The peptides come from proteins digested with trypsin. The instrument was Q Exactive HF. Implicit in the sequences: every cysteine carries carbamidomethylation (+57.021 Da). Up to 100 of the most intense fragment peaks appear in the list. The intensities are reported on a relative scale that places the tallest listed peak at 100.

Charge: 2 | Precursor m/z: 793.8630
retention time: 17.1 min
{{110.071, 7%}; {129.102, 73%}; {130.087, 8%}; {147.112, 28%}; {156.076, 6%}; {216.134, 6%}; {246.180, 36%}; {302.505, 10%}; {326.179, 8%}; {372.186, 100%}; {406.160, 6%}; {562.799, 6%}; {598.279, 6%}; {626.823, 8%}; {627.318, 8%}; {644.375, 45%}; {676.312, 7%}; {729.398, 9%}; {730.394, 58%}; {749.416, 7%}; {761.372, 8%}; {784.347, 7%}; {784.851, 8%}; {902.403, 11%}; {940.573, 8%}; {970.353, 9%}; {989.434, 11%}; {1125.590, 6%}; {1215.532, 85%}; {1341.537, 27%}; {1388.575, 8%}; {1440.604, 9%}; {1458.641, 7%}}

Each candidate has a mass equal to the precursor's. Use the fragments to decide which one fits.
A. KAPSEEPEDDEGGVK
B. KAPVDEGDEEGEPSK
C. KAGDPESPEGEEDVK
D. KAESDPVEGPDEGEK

(C)
Matching b and y ions: 5 for A, 3 for B, 10 for C and 3 for D.

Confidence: 99%
Labelled peaks: 372.19 (b4), 1215.53 (y11), 129.10 (y1-H2O), 246.18 (y2), 147.11 (y1), 1341.54 (b13), 902.40 (y8), 989.43 (y9), 1440.60 (b14), 784.85 (prec-H2O 2+), 130.09 (y1-NH3), 676.31 (y6), 598.28 (b6)